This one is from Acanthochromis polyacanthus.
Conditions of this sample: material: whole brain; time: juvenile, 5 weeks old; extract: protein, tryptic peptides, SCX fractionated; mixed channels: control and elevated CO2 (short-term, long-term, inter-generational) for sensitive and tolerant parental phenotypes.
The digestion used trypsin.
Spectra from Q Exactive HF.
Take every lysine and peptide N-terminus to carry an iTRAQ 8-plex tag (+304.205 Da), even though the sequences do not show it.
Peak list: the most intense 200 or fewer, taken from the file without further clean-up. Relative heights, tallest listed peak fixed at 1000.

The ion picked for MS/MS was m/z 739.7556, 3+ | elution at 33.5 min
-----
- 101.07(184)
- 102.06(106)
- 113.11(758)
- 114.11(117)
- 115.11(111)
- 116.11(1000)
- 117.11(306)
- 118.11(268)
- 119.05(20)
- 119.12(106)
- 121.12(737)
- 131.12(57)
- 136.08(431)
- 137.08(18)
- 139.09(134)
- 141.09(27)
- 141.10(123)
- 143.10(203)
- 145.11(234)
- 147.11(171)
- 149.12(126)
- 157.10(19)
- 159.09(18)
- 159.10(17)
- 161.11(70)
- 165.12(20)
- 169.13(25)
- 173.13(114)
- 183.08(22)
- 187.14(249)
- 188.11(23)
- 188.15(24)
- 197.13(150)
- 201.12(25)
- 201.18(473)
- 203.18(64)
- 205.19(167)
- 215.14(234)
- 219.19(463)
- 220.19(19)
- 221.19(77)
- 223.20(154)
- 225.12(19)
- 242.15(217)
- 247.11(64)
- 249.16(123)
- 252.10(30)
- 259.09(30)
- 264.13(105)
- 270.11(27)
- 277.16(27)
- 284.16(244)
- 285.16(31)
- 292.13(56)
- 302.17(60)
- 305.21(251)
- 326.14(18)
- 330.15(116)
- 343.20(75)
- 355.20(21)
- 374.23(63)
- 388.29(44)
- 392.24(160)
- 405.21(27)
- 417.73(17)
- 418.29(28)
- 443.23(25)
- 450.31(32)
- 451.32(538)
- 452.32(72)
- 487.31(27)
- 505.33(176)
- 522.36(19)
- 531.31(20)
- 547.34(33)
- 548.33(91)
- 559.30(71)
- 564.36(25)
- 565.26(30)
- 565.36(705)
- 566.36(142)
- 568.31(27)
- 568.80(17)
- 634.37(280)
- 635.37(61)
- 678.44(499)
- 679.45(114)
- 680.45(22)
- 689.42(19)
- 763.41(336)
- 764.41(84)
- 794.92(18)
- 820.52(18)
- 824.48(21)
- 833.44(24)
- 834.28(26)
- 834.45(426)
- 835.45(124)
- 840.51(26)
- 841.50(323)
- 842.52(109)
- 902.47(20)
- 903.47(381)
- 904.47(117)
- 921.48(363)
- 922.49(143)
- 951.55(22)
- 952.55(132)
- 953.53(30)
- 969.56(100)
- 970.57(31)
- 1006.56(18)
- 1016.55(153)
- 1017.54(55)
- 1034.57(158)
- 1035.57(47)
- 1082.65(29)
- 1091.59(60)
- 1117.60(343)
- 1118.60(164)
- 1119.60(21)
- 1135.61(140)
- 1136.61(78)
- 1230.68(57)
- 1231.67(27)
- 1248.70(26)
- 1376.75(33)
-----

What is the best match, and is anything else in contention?
SIEEASLTLQYLNK (confidence 99%)

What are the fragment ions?
101.07 imm(Q)
102.06 imm(E)
113.11 tag reporter
114.11 tag reporter
115.11 tag reporter
116.11 tag reporter
117.11 tag reporter
118.11 tag reporter
119.12 tag reporter
121.12 tag reporter
136.08 imm(Y)
137.08 imm(Y) iso1
173.13 int(SL-CO)
187.14 int(LT-CO)
188.15 int(LT-CO) iso1
197.13 int(LT-H2O)
201.12 int(SL)
215.14 int(LT)
242.15 int(LQ)
249.16 int(YL-CO)
259.09 int(EE)
264.13 int(QY-CO)
277.16 int(YL)
284.16 int(SLT-H2O)
285.16 int(SLT-H2O) iso1
292.13 int(QY)
302.17 int(SLT)
305.21 cleaved tag
343.20 int(TLQ)
392.24 b1
405.21 int(LQY)
451.32 y1
452.32 y1 iso1
487.31 b2-H2O
505.33 b2
548.33 y2-NH3
565.36 y2
566.36 y2 iso1
634.37 b3
635.37 b3 iso1
678.44 y3
679.45 y3 iso1
680.45 y3 iso2
763.41 b4
824.48 y4-NH3
834.45 b5
835.45 b5 iso1
841.50 y4
903.47 b6-H2O
904.47 b6-H2O iso1
921.48 b6
922.49 b6 iso1
952.55 y5-NH3
969.56 y5
970.57 y5 iso1
1006.56 a7
1016.55 b7-H2O
1034.57 b7
1035.57 b7 iso1
1082.65 y6
1117.60 b8-H2O
1118.60 b8-H2O iso1
1119.60 b8-H2O iso2
1135.61 b8
1230.68 b9-H2O
1248.70 b9
1376.75 b10